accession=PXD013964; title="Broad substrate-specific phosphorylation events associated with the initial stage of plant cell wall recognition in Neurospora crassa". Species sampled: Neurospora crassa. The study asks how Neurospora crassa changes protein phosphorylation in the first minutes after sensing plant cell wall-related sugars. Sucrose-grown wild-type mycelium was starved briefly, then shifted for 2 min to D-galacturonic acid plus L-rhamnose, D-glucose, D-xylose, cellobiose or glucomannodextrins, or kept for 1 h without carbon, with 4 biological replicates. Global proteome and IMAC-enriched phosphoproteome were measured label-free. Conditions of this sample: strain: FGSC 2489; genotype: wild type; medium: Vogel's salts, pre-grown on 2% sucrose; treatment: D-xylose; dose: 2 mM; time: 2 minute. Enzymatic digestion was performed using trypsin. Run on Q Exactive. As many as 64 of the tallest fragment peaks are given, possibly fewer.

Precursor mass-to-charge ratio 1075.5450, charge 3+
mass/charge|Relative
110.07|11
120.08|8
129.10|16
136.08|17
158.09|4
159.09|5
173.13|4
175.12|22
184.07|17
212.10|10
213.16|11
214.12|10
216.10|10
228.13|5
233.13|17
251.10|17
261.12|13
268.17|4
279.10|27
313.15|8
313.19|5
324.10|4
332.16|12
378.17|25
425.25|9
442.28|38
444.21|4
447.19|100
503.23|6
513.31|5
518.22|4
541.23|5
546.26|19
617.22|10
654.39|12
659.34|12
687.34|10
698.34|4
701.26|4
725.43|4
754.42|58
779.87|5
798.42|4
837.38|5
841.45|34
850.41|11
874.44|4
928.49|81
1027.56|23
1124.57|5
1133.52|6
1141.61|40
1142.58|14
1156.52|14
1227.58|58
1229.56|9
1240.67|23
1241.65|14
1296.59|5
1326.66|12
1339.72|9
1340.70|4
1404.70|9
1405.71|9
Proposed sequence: DYVYC[Carbamidomethyl]VDKLAPYADVLVVNVSSPNTPGLR (99%)
PTMs: carbamidomethylation on C5; Calculated monoisotopic mass: 3223.6224 Da; Bonds covered: 17 of 28; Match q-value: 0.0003; Precursor neutral mass: 3223.613 Da
Labelled peaks: 136.08 = immonium Y; 158.09 = y1-NH3; 175.12 = y1; 212.10 = internal PN; 213.16 = internal VL; 214.12 = internal VN; 216.10 = internal NT; 233.13 = internal PY-CO; 251.10 = a2; 261.12 = internal PY; 268.17 = internal PGL; 279.10 = b2; 313.15 = internal PNT; 313.19 = internal VVN; 324.10 = internal YC[Carbamidomethyl]; 332.16 = internal APY; 378.17 = b3; 425.25 = y4-NH3; 442.28 = y4; 447.19 = internal PYAD; 503.23 = internal C[Carbamidomethyl]VDK; 541.23 = b4; 546.26 = internal PYADV; 659.34 = internal PYADVL; 701.26 = b5; 754.42 = y7; 779.87 = b13 2+; 837.38 = b14 2+; 841.45 = y8; 928.49 = y9; 1027.56 = y10; 1124.57 = y11-NH3; 1141.61 = y11; 1156.52 = b9; 1227.58 = b10; 1240.67 = y12; 1339.72 = y13